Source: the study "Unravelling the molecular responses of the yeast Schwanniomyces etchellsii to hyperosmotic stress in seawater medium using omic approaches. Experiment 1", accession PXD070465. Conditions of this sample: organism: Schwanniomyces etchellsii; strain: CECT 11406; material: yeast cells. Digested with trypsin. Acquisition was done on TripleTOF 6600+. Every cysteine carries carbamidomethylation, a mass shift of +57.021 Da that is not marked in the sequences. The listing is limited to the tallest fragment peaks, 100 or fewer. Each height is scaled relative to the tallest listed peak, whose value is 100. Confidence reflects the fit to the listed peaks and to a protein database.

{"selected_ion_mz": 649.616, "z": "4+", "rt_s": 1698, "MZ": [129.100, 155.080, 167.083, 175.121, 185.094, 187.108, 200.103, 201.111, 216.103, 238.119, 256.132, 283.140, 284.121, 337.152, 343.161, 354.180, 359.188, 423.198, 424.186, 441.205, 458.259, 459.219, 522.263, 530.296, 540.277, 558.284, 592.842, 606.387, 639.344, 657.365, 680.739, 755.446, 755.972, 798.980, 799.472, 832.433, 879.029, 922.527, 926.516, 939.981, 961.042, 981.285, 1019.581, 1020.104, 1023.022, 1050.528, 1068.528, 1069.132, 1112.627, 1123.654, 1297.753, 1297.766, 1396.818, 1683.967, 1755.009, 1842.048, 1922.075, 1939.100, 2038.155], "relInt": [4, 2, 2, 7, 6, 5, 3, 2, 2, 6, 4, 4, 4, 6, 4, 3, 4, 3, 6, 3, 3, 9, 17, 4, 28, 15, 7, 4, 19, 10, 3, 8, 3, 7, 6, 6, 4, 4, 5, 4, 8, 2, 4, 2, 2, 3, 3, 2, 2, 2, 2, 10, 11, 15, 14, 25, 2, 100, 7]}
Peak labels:
1939.100 → y18
540.277 → b6-H2O
1842.048 → y17
639.344 → b7-H2O
1683.967 → y15
558.284 → b6
1755.009 → y16
1396.818 → y12
657.365 → b7
459.219 → b5
961.042 → y18-H2O²⁺
755.446 → y13²⁺
175.121 → y1
592.842 → y10²⁺
2038.155 → y19
798.980 → y14²⁺
185.094 → internal-PS
187.108 → internal-SV
530.296 → a6
283.140 → b3-H2O
284.121 → b3-NH3
343.161 → internal-PSAS
1019.581 → y19²⁺
200.103 → b2
354.180 → b4-H2O
441.205 → b5-H2O
1068.528 → b12-H2O
1922.075 → y18-NH3
167.083 → internal-PS-H2O
1112.627 → y21²⁺
1297.753 → y11
1069.132 → y20²⁺
Peptide: QATASVVPSASSLVITALKEPVRDR 0.99
Mods: none | Chemical formula: C112H195N33O37 | Bond coverage: 14 of 24 | Measured neutral mass: 2594.435 Da | Residues the ladder does not order: Q1-A2, T3-A4, T16-D24